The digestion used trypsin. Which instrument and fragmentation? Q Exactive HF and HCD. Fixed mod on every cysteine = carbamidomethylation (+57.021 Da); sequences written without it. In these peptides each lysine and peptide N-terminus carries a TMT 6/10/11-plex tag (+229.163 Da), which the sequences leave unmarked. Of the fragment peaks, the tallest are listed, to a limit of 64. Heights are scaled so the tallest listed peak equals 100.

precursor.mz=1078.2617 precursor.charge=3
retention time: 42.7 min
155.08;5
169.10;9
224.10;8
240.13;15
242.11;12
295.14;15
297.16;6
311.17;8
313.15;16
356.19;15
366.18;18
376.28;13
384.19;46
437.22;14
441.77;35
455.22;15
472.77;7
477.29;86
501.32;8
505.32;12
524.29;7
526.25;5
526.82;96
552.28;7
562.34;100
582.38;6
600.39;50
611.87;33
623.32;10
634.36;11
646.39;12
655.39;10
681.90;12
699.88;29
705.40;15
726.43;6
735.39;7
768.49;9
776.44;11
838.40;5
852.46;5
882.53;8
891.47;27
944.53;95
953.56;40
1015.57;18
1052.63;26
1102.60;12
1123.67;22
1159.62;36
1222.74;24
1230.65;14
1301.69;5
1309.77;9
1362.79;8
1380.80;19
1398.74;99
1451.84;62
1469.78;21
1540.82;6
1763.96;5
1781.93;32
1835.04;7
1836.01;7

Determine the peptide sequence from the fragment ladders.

Neutral mass 3231.763 Da (precursor m/z 1078.2617, 3+).

Stepping through the y ions from the C-terminus, beginning from water plus a proton (19.018):
y1 376.28: +357.26 = K(+229.16)
y2 505.32: +129.04 = E
y3 634.36: +129.04 = E
y4 705.40: +71.04 = A
y5 776.44: +71.04 = A
y7 944.53: +168.09 = tentatively A + P, order unknown
y8 1015.57: +71.04 = A
y9 1102.60: +87.03 = S
y10 1159.62: +57.02 = G
y11 1230.65: +71.03 = A
y12 1301.69: +71.04 = A
y13 1398.74: +97.05 = P
y14 1469.78: +71.04 = A
y15 1540.82: +71.04 = A
y 1781.93: +241.11 = an unread stretch
Last y ion to MH+: 1450.84 = an unread stretch

b ladder as read from the N-terminus, with a proton (1.007) as the base:
b 501.32: +500.31 = an unread stretch
b 600.39: +99.07 = V
b 768.49: +168.10 = tentatively A + P, order unknown
b 882.53: +114.04 = tentatively N, or G + G
b 953.56: +71.03 = A
b 1052.63: +99.07 = V
b 1123.67: +71.04 = A
b 1222.74: +99.07 = V
b 1309.77: +87.03 = S
b 1380.80: +71.03 = A
b 1451.84: +71.04 = A
b 1835.04: +383.20 = an unread stretch

Reading, N- to C-terminus: [500.31]V[168.10][114.04]AVAVSAA[241.11]AAPAAGSA[168.09]AAEEK (unresolved stretches are given as masses).

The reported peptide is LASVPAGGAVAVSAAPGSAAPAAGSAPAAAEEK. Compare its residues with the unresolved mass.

The gap of 500.31 is (+229.16)-LAS, calculated 500.316.
The gap of 168.10 is PA, calculated 168.090.
The gap of 114.04 is GG, calculated 114.043.
The gap of 241.11 is PGS, calculated 241.106.
The gap of 168.09 is PA, calculated 168.090.
Whole peptide: calculated 3231.751 Da, measured 3231.763.

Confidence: 99%
Peak labels: y1 +K 376.28, y2 +E 505.32, y3 +E 634.36, y4 +A 705.40, y5 +A 776.44, y7 +PA 944.53, y7++ 472.77, y8 +A 1015.57, y9 +S 1102.60, y10 +G 1159.62, y11 +A 1230.65, y12 +A 1301.69, y13 +P 1398.74, y13++ 699.88, y14 +A 1469.78, y14++ 735.39, y15 +A 1540.82, y18 +PGS 1781.93, y18++ 891.47, b3 +LAS 501.32, b4 +V 600.39, b6 +PA 768.49, b8 +GG 882.53, b9 +A 953.56, b10 +V 1052.63, b11 +A 1123.67, b12 +V 1222.74, b13 +S 1309.77, b14 +A 1380.80, b15 +A 1451.84, b20 1835.04, b4-H2O 582.38, b14-H2O 1362.79, internal PG 155.08, internal PA 169.10, internal PGS-H2O 224.10, internal AAP 240.13, internal PGS 242.11, internal AAPG 297.16, internal AAPA 311.17, internal APGS 313.15, internal PGSAA 384.19, internal PAAGSA 455.22